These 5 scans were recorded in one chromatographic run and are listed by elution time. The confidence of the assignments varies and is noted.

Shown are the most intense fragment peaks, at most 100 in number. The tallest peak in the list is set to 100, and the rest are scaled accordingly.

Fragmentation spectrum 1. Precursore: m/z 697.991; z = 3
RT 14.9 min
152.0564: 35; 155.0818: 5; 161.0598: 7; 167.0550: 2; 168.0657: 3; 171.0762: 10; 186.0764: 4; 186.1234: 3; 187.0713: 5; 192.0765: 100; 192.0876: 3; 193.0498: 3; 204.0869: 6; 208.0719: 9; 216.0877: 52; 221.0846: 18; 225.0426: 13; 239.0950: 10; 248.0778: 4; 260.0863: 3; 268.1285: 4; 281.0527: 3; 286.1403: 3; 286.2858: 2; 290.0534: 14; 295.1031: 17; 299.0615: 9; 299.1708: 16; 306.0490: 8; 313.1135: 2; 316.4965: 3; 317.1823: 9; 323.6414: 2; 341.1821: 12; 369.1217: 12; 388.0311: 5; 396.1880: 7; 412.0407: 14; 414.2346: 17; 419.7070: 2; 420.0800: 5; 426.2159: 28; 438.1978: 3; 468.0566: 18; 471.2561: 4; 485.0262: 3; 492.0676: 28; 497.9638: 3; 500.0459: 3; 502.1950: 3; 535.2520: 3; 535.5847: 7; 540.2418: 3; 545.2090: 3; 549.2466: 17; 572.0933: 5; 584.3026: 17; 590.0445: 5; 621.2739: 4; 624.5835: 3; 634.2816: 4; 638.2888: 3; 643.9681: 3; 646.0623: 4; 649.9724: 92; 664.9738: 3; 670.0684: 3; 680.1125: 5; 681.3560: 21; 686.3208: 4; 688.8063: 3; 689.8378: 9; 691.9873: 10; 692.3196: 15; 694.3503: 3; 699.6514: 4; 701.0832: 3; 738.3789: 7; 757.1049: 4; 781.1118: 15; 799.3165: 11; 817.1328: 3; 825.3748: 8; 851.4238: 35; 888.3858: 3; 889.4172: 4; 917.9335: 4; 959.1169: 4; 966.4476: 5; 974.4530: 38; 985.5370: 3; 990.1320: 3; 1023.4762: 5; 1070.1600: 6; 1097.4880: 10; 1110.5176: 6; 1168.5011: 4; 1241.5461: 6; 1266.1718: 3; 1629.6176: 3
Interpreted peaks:
| m/z | ion |
|---|---|
| 317.1823 | y_3+ |
| 414.2346 | y_4+ |
| 471.2561 | y_5+ |
| 584.3026 | y_6+ |
| 681.3560 | y_7+ |
| 341.1821 | y_7++ |
| 738.3789 | y_8+ |
| 851.4238 | y_9+ |
| 426.2159 | y_9++ |
| 966.4476 | y_10+ |
| 1023.4762 | y_11+ |
| 1110.5176 | y_12+ |
| 825.3748 | y_18++ |
| 889.4172 | y_19++ |
| 917.9335 | y_20++ |
| 974.4530 | y_21++ |
| 649.9724 | y_21+++ |
| 419.7070 | b_9++ |
| 535.2520 | b_12++ |
| 1241.5461 | b_14+ |
| 621.2739 | b_14++ |
| 186.1234 | y_2-H2O+ |
| 299.1708 | y_3-H2O+ |
| 691.9873 | parent-H2O+++ |
| 692.3196 | parent-NH3+++ |
| 260.0863 | internal-SGD |
| 268.1285 | internal-P[Oxidation]GP |
| 396.1880 | internal-P[Oxidation]GPQ |
| 438.1978 | internal-P[Oxidation]GPP[Oxidation]G |
| 540.2418 | internal-P[Oxidation]GPQGS |
Top hit: GSP[Oxidation]GKP[Oxidation]GPQGSSGDP[Oxidation]GPP[Oxidation]GPP[Oxidation]GK
Posterior probability: 70%
Alternative assignments: GSP[Oxidation]GKPGP[Oxidation]QGSSGDP[Oxidation]GPP[Oxidation]GPP[Oxidation]GK 5%; other 25%
The site of the modification is ambiguous.

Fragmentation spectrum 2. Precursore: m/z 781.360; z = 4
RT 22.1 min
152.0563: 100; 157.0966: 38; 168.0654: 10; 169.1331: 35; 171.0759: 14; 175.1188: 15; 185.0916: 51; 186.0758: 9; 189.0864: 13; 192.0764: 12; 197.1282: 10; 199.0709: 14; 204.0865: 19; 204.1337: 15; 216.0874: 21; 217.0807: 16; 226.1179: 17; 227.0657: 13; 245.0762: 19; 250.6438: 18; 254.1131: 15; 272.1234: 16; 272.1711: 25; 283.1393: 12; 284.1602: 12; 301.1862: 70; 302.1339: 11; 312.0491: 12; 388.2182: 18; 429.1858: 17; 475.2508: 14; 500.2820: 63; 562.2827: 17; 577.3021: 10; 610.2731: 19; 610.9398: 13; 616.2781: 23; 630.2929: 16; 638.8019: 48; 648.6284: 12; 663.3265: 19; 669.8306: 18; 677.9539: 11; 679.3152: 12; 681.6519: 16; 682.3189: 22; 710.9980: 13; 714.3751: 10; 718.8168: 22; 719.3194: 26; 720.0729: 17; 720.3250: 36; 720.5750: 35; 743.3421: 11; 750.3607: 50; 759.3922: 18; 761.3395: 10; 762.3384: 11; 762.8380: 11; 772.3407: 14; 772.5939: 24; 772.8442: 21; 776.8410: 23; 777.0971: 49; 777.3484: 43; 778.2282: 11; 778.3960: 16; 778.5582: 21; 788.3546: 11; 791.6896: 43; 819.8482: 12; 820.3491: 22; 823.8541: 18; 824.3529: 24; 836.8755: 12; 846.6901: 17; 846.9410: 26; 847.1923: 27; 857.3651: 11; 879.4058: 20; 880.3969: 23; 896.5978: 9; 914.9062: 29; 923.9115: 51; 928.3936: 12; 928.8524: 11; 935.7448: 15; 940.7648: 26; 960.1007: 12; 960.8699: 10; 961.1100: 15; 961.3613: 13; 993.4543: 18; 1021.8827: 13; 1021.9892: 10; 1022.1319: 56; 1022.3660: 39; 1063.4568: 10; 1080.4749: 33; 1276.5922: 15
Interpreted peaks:
| m/z | ion |
|---|---|
| 204.1337 | y_2+ |
| 301.1862 | y_3+ |
| 388.2182 | y_4+ |
| 475.2508 | y_5+ |
| 562.2827 | y_6+ |
| 663.3265 | y_7+ |
| 750.3607 | y_8+ |
| 879.4058 | y_9+ |
| 993.4543 | y_10+ |
| 1080.4749 | y_11+ |
| 1276.5922 | y_13+ |
| 638.8019 | y_13++ |
| 682.3189 | y_14++ |
| 185.0916 | b_2+ |
| 272.1234 | b_3+ |
| 679.3152 | b_14++ |
| 823.8541 | b_17++ |
| 880.3969 | b_18++ |
| 923.9115 | b_19++ |
| 616.2781 | b_19+++ |
| 648.6284 | b_20+++ |
| 681.6519 | b_21+++ |
| 791.6896 | b_24+++ |
| 284.1602 | y_3-NH3+ |
| 1063.4568 | y_11-NH3+ |
| 630.2929 | y_13-NH3++ |
| 254.1131 | b_3-H2O+ |
| 914.9062 | b_19-H2O++ |
| 157.0966 | a_2+ |
| 777.0971 | parent-NH3++++ |
| 777.3484 | parent-NH3++++ 13C |
| 824.3529 | b_17++ 13C |
Top hit: SPSPSSPAAVN[Deamidated]HHSSSDISPVSNESTSSSPGK
Posterior probability: 80%
Alternative assignments: other 20%

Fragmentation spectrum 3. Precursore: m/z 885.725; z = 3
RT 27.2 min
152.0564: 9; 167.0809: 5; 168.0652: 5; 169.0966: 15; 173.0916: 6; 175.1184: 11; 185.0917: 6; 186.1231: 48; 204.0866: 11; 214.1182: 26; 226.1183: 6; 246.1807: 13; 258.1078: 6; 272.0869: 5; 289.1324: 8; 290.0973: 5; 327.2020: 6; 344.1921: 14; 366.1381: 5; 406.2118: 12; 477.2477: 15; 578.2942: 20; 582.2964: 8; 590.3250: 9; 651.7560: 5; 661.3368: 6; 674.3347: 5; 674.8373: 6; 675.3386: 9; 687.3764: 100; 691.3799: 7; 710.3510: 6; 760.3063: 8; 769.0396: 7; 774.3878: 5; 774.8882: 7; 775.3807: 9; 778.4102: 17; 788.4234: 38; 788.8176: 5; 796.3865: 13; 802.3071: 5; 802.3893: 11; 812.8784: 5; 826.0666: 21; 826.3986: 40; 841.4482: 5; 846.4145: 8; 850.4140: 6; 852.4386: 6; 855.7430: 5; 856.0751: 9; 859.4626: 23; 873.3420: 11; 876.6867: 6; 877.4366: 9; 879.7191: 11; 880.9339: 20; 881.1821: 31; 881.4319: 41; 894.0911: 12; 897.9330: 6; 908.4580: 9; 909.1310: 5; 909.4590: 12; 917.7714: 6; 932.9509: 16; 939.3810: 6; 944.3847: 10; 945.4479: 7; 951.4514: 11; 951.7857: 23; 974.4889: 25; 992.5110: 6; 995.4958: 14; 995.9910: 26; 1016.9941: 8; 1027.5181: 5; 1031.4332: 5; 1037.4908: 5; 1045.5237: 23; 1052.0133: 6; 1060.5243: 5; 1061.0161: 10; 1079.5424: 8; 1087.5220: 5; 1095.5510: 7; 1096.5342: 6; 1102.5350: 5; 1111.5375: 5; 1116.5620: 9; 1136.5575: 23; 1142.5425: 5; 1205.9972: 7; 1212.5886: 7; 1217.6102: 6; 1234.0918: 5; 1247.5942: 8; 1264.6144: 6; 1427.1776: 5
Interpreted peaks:
| m/z | ion |
|---|---|
| 246.1807 | y_2+ |
| 406.2118 | y_3+ |
| 477.2477 | y_4+ |
| 578.2942 | y_5+ |
| 691.3799 | y_6+ |
| 778.4102 | y_7+ |
| 992.5110 | y_9+ |
| 1079.5424 | y_10+ |
| 1136.5575 | y_11+ |
| 1264.6144 | y_12+ |
| 812.8784 | y_16++ |
| 186.1231 | b_2+ |
| 802.3071 | b_7+ |
| 873.3420 | b_8+ |
| 944.3847 | b_9+ |
| 760.3063 | b_15++ |
| 788.8176 | b_16++ |
| 939.3810 | b_19++ |
| 859.4626 | y_8-H2O+ |
| 974.4889 | y_9-H2O+ |
| 1247.5942 | y_12-NH3+ |
| 169.0966 | b_2-NH3+ |
| 226.1183 | b_3-NH3+ |
| 775.3807 | b_8-H3PO4+ |
| 846.4145 | b_9-H3PO4+ |
| 651.7560 | b_13-H2O++ |
| 879.7191 | parent-H2O+++ |
| 272.0869 | internal-SSD-H2O |
| 290.0973 | internal-SSD |
Top hit: KGGS[Phospho]YTQAASSDSAQGSDVSLTAC[Carbamidomethyl]KV
Posterior probability: 45%
Alternative assignments: KGGSY[Phospho]TQAASSDSAQGSDVSLTAC[Carbamidomethyl]KV 40%; KGGSYT[Phospho]QAASSDSAQGSDVSLTAC[Carbamidomethyl]KV 10%
The site of the modification is ambiguous.

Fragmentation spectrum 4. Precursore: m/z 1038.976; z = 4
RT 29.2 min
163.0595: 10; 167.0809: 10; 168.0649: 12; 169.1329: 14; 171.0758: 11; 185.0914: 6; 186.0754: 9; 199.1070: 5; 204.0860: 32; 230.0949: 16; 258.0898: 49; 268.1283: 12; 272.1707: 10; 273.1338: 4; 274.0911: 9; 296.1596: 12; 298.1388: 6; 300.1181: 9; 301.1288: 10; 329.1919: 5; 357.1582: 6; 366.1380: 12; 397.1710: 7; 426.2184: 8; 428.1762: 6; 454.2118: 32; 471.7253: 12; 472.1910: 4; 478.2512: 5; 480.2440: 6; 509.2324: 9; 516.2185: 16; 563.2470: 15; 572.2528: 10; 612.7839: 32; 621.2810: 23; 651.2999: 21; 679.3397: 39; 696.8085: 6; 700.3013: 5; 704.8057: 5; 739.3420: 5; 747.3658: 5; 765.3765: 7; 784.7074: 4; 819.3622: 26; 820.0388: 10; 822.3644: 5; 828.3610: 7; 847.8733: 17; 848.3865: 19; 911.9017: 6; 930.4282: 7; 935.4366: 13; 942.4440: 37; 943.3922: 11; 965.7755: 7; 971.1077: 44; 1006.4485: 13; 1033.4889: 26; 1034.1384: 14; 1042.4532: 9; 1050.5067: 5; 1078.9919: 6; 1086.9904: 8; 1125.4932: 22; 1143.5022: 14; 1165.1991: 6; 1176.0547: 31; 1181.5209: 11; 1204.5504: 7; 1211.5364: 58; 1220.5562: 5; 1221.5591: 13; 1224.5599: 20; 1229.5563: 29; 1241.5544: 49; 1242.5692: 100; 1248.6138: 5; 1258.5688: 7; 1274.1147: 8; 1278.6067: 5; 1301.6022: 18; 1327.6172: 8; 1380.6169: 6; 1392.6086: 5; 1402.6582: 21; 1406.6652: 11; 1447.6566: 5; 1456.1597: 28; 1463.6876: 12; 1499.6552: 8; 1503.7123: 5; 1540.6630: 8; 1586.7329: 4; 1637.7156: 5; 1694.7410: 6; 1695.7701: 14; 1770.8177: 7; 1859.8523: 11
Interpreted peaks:
| m/z | ion |
|---|---|
| 272.1707 | y_2+ |
| 1392.6086 | y_12+ |
| 696.8085 | y_12++ |
| 1086.9904 | y_20++ |
| 1229.5563 | y_23++ |
| 820.0388 | y_23+++ |
| 1327.6172 | y_25++ |
| 1456.1597 | y_27++ |
| 971.1077 | y_27+++ |
| 1770.8177 | y_33++ |
| 301.1288 | b_2+ |
| 516.2185 | b_4+ |
| 700.3013 | b_6+ |
| 828.3610 | b_7+ |
| 943.3922 | b_8+ |
| 1042.4532 | b_9+ |
| 1143.5022 | b_10+ |
| 572.2528 | b_10++ |
| 1242.5692 | b_11+ |
| 1499.6552 | b_13+ |
| 1695.7701 | b_15+ |
| 848.3865 | b_15++ |
| 1220.5562 | y_23-H2O++ |
| 1447.6566 | y_27-NH3++ |
| 1125.4932 | b_10-H2O+ |
| 563.2470 | b_10-H2O++ |
| 1224.5599 | b_11-H2O+ |
| 612.7839 | b_11-H2O++ |
| 273.1338 | a_2+ |
| 296.1596 | internal-TPP |
| 298.1388 | internal-P[Oxidation]SP |
| 357.1582 | internal-VPC[Carbamidomethyl] |
| 428.1762 | internal-PSQD |
| 454.2118 | internal-VPC[Carbamidomethyl]P |
| 480.2440 | internal-PSTPP |
Top hit: HYTNPSQDVTVPC[Carbamidomethyl]PVPSTPPTP[Oxidation]SPSTPPTPSPSC[Carbamidomethyl]C[Carbamidomethyl]HPR
Posterior probability: 5%
Alternative assignments: HYTNPSQDVTVPC[Carbamidomethyl]PVPSTPPTPSP[Oxidation]STPPTPSPSC[Carbamidomethyl]C[Carbamidomethyl]HPR 5%; HYTNPSQDVTVPC[Carbamidomethyl]PVPSTP[Oxidation]PTPSPSTPPTPSPSC[Carbamidomethyl]C[Carbamidomethyl]HPR 5%; HYTNPSQDVTVPC[Carbamidomethyl]PVPSTPP[Oxidation]TPSPSTPPTPSPSC[Carbamidomethyl]C[Carbamidomethyl]HPR 5%; other 80%
The site of the modification is ambiguous.

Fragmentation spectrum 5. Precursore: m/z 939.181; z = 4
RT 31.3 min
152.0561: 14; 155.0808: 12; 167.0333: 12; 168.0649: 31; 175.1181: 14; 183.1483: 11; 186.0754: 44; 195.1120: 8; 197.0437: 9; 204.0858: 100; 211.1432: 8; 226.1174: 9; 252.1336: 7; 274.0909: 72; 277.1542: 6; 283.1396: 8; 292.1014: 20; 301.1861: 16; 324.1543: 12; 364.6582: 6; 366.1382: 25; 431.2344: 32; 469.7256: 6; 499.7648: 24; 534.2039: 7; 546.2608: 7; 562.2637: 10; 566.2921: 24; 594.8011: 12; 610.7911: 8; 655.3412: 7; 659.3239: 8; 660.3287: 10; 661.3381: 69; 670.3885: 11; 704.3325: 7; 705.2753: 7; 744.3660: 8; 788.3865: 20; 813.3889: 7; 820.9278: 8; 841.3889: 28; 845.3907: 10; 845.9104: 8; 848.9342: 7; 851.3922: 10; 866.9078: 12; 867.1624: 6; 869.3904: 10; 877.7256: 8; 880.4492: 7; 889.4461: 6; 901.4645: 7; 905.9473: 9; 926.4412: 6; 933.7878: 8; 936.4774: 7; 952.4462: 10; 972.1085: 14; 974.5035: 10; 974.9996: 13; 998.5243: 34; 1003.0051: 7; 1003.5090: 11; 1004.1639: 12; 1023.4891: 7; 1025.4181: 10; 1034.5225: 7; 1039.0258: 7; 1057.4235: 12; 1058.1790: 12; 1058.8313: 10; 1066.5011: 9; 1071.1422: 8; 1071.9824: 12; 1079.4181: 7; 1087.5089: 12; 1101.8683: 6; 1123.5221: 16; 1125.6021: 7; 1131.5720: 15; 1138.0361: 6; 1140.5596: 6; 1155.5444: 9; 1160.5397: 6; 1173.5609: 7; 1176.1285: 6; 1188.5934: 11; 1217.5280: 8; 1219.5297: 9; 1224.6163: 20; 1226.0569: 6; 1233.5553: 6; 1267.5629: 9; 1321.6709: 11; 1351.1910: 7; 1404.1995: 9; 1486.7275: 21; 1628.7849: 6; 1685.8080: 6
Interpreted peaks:
| m/z | ion |
|---|---|
| 175.1181 | y_1+ |
| 431.2344 | y_4+ |
| 546.2608 | y_5+ |
| 324.1543 | y_6++ |
| 704.3325 | y_7+ |
| 851.3922 | y_8+ |
| 952.4462 | y_9+ |
| 1023.4891 | y_10+ |
| 1160.5397 | y_11+ |
| 1057.4235 | y_19++ |
| 1267.5629 | y_23++ |
| 877.7256 | y_24+++ |
| 534.2039 | b_5+ |
| 364.6582 | b_7++ |
| 841.3889 | b_8+ |
| 469.7256 | b_9++ |
| 1066.5011 | b_10+ |
| 1123.5221 | b_11+ |
| 562.2637 | b_11++ |
| 610.7911 | b_12++ |
| 659.3239 | b_13++ |
| 820.9278 | b_16++ |
| 1233.5553 | b_23++ |
| 1025.4181 | y_19-CH4SO++ |
Top hit: DHSHGPPLPQGPPPLLPM[Oxidation]SC[Carbamidomethyl]SSC[Carbamidomethyl]QHATFGTN[Deamidated]GAQR
Posterior probability: 60%
Alternative assignments: DHSHGPPLPQGPPPLLP[Oxidation]MSC[Carbamidomethyl]SSC[Carbamidomethyl]QHATFGTN[Deamidated]GAQR 35%
The site of the modification is ambiguous.

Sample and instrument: Proteins digested either in solution (ISD) or by protein aggregation capture (PAC); optional plasma pretreatments coded SMSC and RPR; LC-MS/MS proteomics. For digestion, trypsin was used. Fragmented using HCD.